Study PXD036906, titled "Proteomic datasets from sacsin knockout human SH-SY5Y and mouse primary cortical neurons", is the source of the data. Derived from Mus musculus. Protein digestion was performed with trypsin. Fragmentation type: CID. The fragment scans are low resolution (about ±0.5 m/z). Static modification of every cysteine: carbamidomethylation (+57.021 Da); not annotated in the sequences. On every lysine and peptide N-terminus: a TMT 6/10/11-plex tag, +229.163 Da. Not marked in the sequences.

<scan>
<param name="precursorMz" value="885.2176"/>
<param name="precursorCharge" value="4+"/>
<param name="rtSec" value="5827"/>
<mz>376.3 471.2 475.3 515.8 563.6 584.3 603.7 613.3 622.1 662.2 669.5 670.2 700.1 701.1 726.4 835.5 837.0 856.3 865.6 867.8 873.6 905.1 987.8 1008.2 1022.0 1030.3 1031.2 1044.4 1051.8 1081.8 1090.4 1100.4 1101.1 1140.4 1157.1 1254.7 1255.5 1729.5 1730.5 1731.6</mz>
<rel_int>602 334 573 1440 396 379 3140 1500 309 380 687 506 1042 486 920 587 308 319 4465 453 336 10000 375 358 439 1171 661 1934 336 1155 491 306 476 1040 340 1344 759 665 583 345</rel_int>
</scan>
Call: CTSGQSFEVILKPPSFDGVPEFNASLPR, probability 60%; alternatively another sequence or form, probability 40%
Precursor neutral mass: 3536.841 Da
Marked peaks: y9 (1030.3), y9 2+ (515.8), y16 2+ (865.6), y19 2+ (1157.1), y25 3+ (987.8), b9 2+ (613.3), b11 2+ (726.4), b12 2+ (905.1), b19 2+ (1254.7), y17 2+ or y27-H2O 3+ (1044.4), y9 M+1 (1031.2)